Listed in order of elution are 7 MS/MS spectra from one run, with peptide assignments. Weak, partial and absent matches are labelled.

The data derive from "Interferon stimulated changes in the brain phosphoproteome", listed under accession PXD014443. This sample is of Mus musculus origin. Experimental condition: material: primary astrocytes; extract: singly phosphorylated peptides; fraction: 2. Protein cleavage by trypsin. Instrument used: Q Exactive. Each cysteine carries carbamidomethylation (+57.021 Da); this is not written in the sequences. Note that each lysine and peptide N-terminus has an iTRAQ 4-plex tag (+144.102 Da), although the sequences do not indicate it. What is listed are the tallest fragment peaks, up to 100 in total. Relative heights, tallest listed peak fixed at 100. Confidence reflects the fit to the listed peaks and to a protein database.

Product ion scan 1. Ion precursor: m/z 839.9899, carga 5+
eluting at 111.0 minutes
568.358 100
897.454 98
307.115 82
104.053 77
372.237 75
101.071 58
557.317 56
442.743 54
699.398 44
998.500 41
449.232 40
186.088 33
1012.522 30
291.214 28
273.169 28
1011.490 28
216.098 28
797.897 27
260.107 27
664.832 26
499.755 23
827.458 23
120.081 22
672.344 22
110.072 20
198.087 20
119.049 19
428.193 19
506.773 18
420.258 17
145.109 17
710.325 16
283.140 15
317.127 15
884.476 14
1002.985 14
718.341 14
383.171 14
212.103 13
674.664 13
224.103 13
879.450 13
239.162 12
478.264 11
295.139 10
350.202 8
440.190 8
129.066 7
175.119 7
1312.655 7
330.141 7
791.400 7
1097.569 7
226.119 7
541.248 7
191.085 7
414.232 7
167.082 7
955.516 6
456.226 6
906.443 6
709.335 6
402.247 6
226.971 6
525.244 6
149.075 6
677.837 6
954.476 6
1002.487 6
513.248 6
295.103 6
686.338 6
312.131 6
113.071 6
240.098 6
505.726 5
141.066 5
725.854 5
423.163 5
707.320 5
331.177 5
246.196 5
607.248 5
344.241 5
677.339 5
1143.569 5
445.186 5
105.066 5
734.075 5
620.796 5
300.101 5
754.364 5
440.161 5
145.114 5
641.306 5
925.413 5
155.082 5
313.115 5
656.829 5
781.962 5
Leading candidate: QVPVMQGAGMQGASMQGGSQPGGFS[Phospho]PGQSQVTPQDHEK isolated at M+2
How sure: 0.85
Competing matches: QVPVMQGAGMQGAS[Phospho]MQGGSQPGGFSPGQSQVTPQDHEK isolated at M+2 (0.05)
Protein: Cleavage stimulation factor subunit 2 (Cstf2, Q8BIQ5)
Fragment assignments, assuming the first: 291.214 y1+; 420.258 y2+; 557.317 y3+; 672.344 y4+; 897.454 y6+; 449.232 y6++; 998.500 y7+; 499.755 y7++; 1097.569 y8+; 1312.655 y10+; 656.829 y10++; 797.897 y13++; 707.320 y18+++; 273.169 b1+; 372.237 b2+; 568.358 b4+; 699.398 b5+; 827.458 b6+; 884.476 b7+; 955.516 b8+; 1143.569 b10+; 402.247 y2-H2O+; 879.450 y6-H2O+; 1011.490 y18-H3PO4++; 344.241 a2+; 129.066 int(GA); 155.082 int(PG); 186.088 int(QG); 198.087 int(SQ-H2O); 212.103 int(PGG); 216.098 int(SQ); 226.119 int(QP); 260.107 int(MQ); 283.140 int(QPG); 317.127 int(MQG); 330.141 int(QGGS); 456.226 int(PVMQ); 513.248 int(PVMQG); 607.248 int(PQDHE); 101.071 Q immonium; 104.053 M immonium; 110.072 H immonium; 120.081 F immonium; 145.109 tag ion

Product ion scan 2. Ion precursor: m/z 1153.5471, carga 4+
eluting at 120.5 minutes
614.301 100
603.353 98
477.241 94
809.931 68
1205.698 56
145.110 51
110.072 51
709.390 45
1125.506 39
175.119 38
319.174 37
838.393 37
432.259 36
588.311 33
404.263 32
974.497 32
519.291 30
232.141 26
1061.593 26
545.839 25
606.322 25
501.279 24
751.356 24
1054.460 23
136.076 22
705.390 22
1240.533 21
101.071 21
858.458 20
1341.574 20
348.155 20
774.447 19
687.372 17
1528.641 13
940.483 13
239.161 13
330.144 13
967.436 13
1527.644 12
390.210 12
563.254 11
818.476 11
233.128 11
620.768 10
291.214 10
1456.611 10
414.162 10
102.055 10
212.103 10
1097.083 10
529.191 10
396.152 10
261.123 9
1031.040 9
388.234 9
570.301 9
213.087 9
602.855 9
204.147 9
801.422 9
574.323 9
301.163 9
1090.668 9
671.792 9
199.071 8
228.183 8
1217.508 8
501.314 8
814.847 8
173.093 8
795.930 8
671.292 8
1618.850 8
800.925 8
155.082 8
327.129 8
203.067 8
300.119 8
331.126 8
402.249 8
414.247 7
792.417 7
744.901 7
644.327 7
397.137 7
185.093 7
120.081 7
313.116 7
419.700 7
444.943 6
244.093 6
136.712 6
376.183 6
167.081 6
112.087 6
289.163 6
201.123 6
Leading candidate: SSISSVLKDPDSNPYSLLDNTESDQTADTDASESHHSTNR isolated at M+2
How sure: 0.85
Competing matches: SSISSVLKDPDSNPYSLLDN[Deamidated]TESDQTADTDASESHHSTNR isolated at M+1 (0.10)
Protein: RNA-binding protein FXR1 (Fxr1, Q61584)
Fragment assignments, assuming the first: 175.119 y1+; 289.163 y2+; 390.210 y3+; 477.241 y4+; 614.301 y5+; 751.356 y6+; 376.183 y6++; 838.393 y7+; 419.700 y7++; 967.436 y8+; 1054.460 y9+; 1125.506 y10+; 563.254 y10++; 1240.533 y11+; 620.768 y11++; 1341.574 y12+; 671.292 y12++; 1456.611 y13+; 1527.644 y14+; 814.847 y15++; 232.141 b1+; 319.174 b2+; 432.259 b3+; 519.291 b4+; 606.322 b5+; 705.390 b6+; 818.476 b7+; 1090.668 b8+; 545.839 b8++; 1205.698 b9+; 603.353 b9++; 709.390 b11++; 1618.850 b13+; 809.931 b13++; 858.458 b14++; 301.163 b2-H2O+; 414.247 b3-H2O+; 501.279 b4-H2O+; 588.311 b5-H2O+; 687.372 b6-H2O+; 800.925 b13-H2O++; 801.422 b13-NH3++; 974.497 b16-H2O++; 1031.040 b17-H2O++; 204.147 a1+; 404.263 a3+; 155.082 int(TA-H2O); 173.093 int(TA); 185.093 int(DP-CO); 201.123 int(SI); 203.067 int(DS); 212.103 int(NP); 213.087 int(DP); 233.128 int(PY-CO); 244.093 int(DQ); 261.123 int(PY); 300.119 int(PDS); 313.116 int(DNT-H2O); 330.144 int(PYS-H2O); 331.126 int(DNT); 348.155 int(PYS); 388.234 int(KD); 414.162 int(PDSN); 501.314 int(LKD); 574.323 int(PYSLL); 101.071 Q immonium; 102.055 E immonium; 110.072 H immonium; 112.087 R-NH3 immonium; 136.076 Y immonium; 145.110 tag ion; 671.792 y12++ M+1; 1528.641 y14+ M+1

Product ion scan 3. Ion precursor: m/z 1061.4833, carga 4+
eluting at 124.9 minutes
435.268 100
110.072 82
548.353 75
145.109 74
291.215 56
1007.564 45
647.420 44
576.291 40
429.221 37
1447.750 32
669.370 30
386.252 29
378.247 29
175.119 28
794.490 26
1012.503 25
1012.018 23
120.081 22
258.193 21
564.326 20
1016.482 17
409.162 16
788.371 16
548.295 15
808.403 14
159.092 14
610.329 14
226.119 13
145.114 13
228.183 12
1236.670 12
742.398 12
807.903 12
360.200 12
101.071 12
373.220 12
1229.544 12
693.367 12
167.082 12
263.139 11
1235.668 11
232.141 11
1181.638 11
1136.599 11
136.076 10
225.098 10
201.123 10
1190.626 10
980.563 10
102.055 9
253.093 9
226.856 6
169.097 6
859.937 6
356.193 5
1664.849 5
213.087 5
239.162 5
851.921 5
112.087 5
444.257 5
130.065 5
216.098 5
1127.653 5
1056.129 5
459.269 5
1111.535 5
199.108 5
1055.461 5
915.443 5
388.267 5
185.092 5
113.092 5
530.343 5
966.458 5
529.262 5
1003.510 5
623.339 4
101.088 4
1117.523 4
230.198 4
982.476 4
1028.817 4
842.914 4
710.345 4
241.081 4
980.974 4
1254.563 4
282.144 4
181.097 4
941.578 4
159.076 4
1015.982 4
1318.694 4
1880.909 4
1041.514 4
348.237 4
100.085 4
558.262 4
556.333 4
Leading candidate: IQPWKADEENDSQMS[Phospho]PSHSSADDHSNWFVIGSK isolated at M+1
How sure: 0.40
Competing matches: IQPWKADEENDSQMSPSHS[Phospho]SADDHSNWFVIGSK isolated at M+1 (0.20); IQPWKADEENDSQMSPS[Phospho]HSSADDHSNWFVIGSK isolated at M+1 (0.20); IQPWKADEENDSQMSPSHSS[Phospho]ADDHSNWFVIGSK isolated at M+1 (0.15)
Fragment assignments, assuming the first: 291.215 y1+; 378.247 y2+; 435.268 y3+; 548.353 y4+; 647.420 y5+; 794.490 y6+; 980.563 y7+; 1181.638 y9+; 1318.694 y10+; 258.193 b1+; 386.252 b2+; 941.578 b5+; 1127.653 b7+; 564.326 b7++; 693.367 b9++; 807.903 b11++; 915.443 b13++; 980.974 b14++; 530.343 y4-H2O+; 842.914 b12-NH3++; 1055.461 b15-H2O++; 230.198 a1+; 159.076 int(SA); 167.082 int(PS-H2O); 185.092 int(PS); 216.098 int(SQ); 225.098 int(SH); 226.119 int(QP); 253.093 int(DH); 459.269 int(KAD); 556.333 int(PWK); 742.398 int(PWKAD); 101.071 Q immonium; 102.055 E immonium; 110.072 H immonium; 120.081 F immonium; 159.092 W immonium; 145.109 tag ion; 808.403 b11++ M+1

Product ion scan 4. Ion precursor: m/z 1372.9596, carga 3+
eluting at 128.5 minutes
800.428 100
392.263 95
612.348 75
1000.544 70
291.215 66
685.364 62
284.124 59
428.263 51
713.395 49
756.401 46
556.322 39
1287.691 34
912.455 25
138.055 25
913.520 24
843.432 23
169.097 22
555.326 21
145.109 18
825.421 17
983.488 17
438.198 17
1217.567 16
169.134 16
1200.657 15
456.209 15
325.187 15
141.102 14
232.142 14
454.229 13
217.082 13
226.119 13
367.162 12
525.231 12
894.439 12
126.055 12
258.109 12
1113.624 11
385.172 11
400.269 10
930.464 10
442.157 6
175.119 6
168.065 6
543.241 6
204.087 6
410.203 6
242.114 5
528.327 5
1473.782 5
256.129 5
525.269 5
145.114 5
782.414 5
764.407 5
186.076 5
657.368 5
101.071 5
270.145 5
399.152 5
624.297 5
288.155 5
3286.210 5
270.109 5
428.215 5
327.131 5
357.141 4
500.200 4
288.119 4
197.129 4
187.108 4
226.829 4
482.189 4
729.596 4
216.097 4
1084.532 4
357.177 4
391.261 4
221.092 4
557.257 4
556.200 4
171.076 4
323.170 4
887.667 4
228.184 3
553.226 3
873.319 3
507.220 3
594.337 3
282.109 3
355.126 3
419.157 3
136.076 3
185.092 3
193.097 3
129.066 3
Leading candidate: SPVQEASSATDTDTNS[Phospho]QEDPADTASVSSLSLSTGYTK isolated at M+1
How sure: 0.30
Competing matches: SPVQEASSATDTDT[Phospho]NSQEDPADTASVSSLSLSTGYTK isolated at M+1 (0.20); SPVQEASSATDTDTNSQEDPADT[Phospho]ASVSSLSLSTGYTK isolated at M+1 (0.15); SPVQEASSATDT[Phospho]DTNSQEDPADTASVSSLSLSTGYTK isolated at M+1 (0.15)
Protein: Protein FAM91A1 (Fam91a1, Q3UVG3)
Fragment assignments, assuming the first: 291.215 y1+; 392.263 y2+; 555.326 y3+; 612.348 y4+; 713.395 y5+; 800.428 y6+; 913.520 y7+; 1000.544 y8+; 1113.624 y9+; 1200.657 y10+; 1287.691 y11+; 1473.782 y13+; 232.142 b1+; 428.263 b3+; 556.322 b4+; 685.364 b5+; 756.401 b6+; 843.432 b7+; 930.464 b8+; 1217.567 b11+; 594.337 y4-H2O+; 782.414 y6-H2O+; 764.407 y14-NH3++; 825.421 b7-H2O+; 912.455 b8-H2O+; 983.488 b9-H2O+; 1084.532 b10-H2O+; 400.269 a3+; 528.327 a4+; 657.368 a5+; 141.102 int(PA-CO); 169.097 int(PA); 169.134 int(PV-CO); 187.108 int(SV); 193.097 int(GY-CO); 197.129 int(PV); 216.097 int(TN); 217.082 int(TD); 221.092 int(GY); 258.109 int(QE); 270.109 int(EAS-H2O); 270.145 int(SSL-H2O); 284.124 int(DPA); 288.119 int(EAS); 288.155 int(SSL); 325.187 int(PVQ); 357.177 int(VQE); 385.172 int(PADT); 399.152 int(DPAD); 428.215 int(VQEA); 454.229 int(PVQE); 456.209 int(PADTA); 525.269 int(PVQEA); 543.241 int(PADTAS); 101.071 Q immonium; 136.076 Y immonium; 145.109 tag ion

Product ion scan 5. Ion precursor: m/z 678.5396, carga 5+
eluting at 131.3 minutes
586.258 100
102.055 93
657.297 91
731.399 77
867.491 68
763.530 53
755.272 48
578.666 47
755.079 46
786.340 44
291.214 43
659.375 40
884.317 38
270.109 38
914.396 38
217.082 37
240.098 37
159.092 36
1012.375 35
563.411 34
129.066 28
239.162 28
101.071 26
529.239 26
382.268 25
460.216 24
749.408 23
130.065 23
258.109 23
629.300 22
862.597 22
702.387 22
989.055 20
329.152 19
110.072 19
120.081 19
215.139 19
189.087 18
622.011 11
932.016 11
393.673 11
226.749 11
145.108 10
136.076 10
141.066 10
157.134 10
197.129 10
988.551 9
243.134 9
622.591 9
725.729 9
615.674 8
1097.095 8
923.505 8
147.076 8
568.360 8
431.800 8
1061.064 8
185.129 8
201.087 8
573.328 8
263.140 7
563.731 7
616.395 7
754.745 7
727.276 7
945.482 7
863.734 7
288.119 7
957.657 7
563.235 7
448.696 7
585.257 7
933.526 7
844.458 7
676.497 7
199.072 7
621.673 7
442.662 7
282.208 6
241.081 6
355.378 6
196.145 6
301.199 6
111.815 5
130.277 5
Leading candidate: AEDS[Phospho]GAEQLASEIEPSREESWVSIKK isolated at M+1
How sure: 0.99
Competing matches: none
Protein: A-kinase anchor protein 12 (Akap12, Q9WTQ5)
Fragment assignments: 291.214 y1+; 563.411 y2+; 282.208 y2++; 676.497 y3+; 763.530 y4+; 382.268 y4++; 862.597 y5+; 431.800 y5++; 568.360 y7++; 867.491 y12++; 578.666 y12+++; 932.016 y13++; 621.673 y13+++; 988.551 y14++; 659.375 y14+++; 702.387 y15+++; 731.399 y16+++; 755.079 y17+++; 460.216 b3+; 755.272 b6+; 884.317 b7+; 1012.375 b8+; 923.505 y13-NH3++; 529.239 b4-H3PO4+; 586.258 b5-H3PO4+; 657.297 b6-H3PO4+; 786.340 b7-H3PO4+; 914.396 b8-H3PO4+; 727.276 a6+; 129.066 int(GA); 157.134 int(LA-CO); 185.129 int(LA); 189.087 int(SE-CO); 199.072 int(SE-H2O); 201.087 int(AE); 215.139 int(EI-CO); 217.082 int(SE); 240.098 int(EQ-H2O); 243.134 int(EI); 258.109 int(EQ); 270.109 int(ASE-H2O); 288.119 int(ASE); 101.071 Q immonium; 102.055 E immonium; 159.092 W immonium; 145.108 tag ion; 622.011 y13+++ M+1; 989.055 y14++ M+1

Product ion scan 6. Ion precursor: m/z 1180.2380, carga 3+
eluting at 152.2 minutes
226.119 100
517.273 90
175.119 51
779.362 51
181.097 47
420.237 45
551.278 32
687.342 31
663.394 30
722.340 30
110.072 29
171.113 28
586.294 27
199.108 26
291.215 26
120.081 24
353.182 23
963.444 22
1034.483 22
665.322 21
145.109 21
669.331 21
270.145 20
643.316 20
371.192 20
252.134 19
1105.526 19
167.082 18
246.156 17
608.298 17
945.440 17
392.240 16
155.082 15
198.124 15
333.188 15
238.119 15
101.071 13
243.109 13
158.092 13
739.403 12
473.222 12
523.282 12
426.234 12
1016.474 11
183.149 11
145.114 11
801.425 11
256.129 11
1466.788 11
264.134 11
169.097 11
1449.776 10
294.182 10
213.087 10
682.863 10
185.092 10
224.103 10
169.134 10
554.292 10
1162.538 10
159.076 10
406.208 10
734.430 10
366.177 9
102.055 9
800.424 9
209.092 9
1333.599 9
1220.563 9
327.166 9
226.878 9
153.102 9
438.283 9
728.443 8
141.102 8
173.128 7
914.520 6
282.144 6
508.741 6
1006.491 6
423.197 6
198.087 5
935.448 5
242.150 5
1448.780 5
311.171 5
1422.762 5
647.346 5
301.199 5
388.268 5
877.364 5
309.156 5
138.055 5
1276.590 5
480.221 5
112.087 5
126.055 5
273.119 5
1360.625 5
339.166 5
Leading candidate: FGAMGGGGPSAAGGGTPQPTATPTLNQLLTS[Phospho]PSSAR isolated at M+2
How sure: 0.90
Competing matches: none
Protein: AT-rich interactive domain-containing protein 1A (Arid1a, A2BH40)
Fragment assignments: 175.119 y1+; 246.156 y2+; 333.188 y3+; 517.273 y5+; 420.237 b3+; 551.278 b4+; 608.298 b5+; 665.322 b6+; 722.340 b7+; 779.362 b8+; 963.444 b10+; 1034.483 b11+; 1105.526 b12+; 1162.538 b13+; 1276.590 b15+; 158.092 y1-NH3+; 586.294 y6-H3PO4+; 687.342 y7-H3PO4+; 800.424 y8-H3PO4+; 1466.788 y14-H3PO4+; 945.440 b10-H2O+; 1016.474 b11-H2O+; 392.240 a3+; 523.282 a4+; 935.448 a10+; 1006.491 a11+; 238.119 int(PSA-H2O); 243.109 int(AGGG); 252.134 int(PTA-H2O); 256.129 int(PSA); 270.145 int(PTA); 273.119 int(GGGT); 309.156 int(TPQ-H2O); 327.166 int(TPQ); 371.192 int(PTAT); 426.234 int(PTLN); 554.292 int(PTLNQ); 101.071 Q immonium; 112.087 R-NH3 immonium; 120.081 F immonium; 145.109 tag ion; 801.425 y8-H3PO4+ M+1

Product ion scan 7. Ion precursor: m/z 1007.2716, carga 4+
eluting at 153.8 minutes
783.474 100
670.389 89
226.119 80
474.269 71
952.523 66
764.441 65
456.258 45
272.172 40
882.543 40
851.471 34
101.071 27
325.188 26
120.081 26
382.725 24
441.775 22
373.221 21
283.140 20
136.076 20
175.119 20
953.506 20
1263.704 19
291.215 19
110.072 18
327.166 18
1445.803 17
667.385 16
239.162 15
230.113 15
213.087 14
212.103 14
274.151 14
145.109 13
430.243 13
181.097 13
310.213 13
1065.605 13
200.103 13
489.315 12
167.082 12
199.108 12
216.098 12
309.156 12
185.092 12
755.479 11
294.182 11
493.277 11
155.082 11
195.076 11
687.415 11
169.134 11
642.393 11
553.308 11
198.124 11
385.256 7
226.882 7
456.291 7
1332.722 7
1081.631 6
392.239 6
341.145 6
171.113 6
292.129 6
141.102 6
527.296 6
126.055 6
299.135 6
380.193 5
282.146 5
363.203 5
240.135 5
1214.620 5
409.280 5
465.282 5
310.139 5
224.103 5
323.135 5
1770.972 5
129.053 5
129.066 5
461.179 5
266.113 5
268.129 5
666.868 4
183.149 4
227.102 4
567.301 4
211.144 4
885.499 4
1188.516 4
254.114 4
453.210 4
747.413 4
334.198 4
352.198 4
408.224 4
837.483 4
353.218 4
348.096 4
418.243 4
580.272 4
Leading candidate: EVTPVLVAQTQSSGPQTSTTPQVLS[Phospho]PTITSPPNALPR isolated at M+2
How sure: 0.98
Competing matches: none
Protein: Cell division cycle protein 27 homolog (Cdc27, A2A6Q5)
Fragment assignments: 175.119 y1+; 272.172 y2+; 385.256 y3+; 456.291 y4+; 667.385 y6+; 334.198 y6++; 764.441 y7+; 382.725 y7++; 851.471 y8+; 952.523 y9+; 1065.605 y10+; 1263.704 y12+; 274.151 b1+; 373.221 b2+; 474.269 b3+; 670.389 b5+; 783.474 b6+; 882.543 b7+; 1081.631 b9+; 747.413 y7-NH3+; 1332.722 y13-H3PO4+; 666.868 y13-H3PO4++; 1445.803 y14-H3PO4+; 885.499 y17-H3PO4++; 456.258 b3-H2O+; 553.308 b4-H2O+; 642.393 a5+; 755.479 a6+; 155.082 int(GP); 167.082 int(SP-H2O); 171.113 int(VA); 181.097 int(TP-H2O); 183.149 int(LP-CO); 185.092 int(SP); 198.124 int(PQ-CO); 199.108 int(TP); 200.103 int(AQ); 211.144 int(LP); 212.103 int(PN); 216.098 int(QS); 226.119 int(PQ); 230.113 int(QT); 282.146 int(SPP); 283.140 int(GPQ); 309.156 int(PPN); 310.213 int(PVL); 325.188 int(PQV); 327.166 int(PQT); 380.193 int(PPNA); 409.280 int(PVLV); 493.277 int(PPNAL); 101.071 Q immonium; 145.109 tag ion